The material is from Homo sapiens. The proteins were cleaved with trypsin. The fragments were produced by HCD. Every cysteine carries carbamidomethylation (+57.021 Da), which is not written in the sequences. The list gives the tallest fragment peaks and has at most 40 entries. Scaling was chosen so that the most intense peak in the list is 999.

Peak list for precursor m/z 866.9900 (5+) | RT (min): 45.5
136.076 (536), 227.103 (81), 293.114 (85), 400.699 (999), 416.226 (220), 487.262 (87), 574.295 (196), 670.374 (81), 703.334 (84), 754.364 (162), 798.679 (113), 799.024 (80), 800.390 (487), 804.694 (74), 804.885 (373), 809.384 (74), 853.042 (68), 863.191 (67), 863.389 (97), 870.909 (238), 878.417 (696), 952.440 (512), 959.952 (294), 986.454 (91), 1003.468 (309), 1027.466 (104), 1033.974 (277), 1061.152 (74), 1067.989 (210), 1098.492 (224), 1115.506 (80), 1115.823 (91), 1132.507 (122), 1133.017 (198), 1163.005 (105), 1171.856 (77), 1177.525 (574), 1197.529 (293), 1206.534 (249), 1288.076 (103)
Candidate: KEDALLYQSKGYNDDYYEESYFTTRTYGEPESAGPSR as its M+1 isotope
Confidence in the match: 90%
Formula: C191H273N47O69
Theoretical neutral mass: 4328.9298 Da
Matched intensity: 93%
Backbone bonds with an ion: 18 of 36
Protein: Emerin (EMD, P50402)
Residues: 79-115
Organism: Homo sapiens
Observed mass: 4329.914 Da (M+1 peak)
Order taken from the database: K1-L6, Y7-D15, T24-R25, G28-E29, G34-R37
What each peak is:
416.226: y4
487.262: y5
574.295: y6
703.334: y7
800.390: y8
400.699: y8 2+
986.454: y10
754.364: y14 2+
804.885: y15 2+
878.417: y16 2+
959.952: y17 2+
1003.468: y18 2+
1067.989: y19 2+
1132.507: y20 2+
670.374: b6
870.909: b15 2+
952.440: b16 2+
1033.974: b17 2+
1098.492: b18 2+
1163.005: b19 2+
1206.534: b20 2+
804.694: b20 3+
1027.466: b25 3+
1061.152: b26 3+
1115.506: b27 3+
1177.525: b29 3+
1197.529: b20-H2O 2+
863.191: parent-H2O 5+
863.389: parent-NH3 5+
227.103: int EP
293.114: int YE
136.076: Y immonium
1133.017: y20 2+ iso1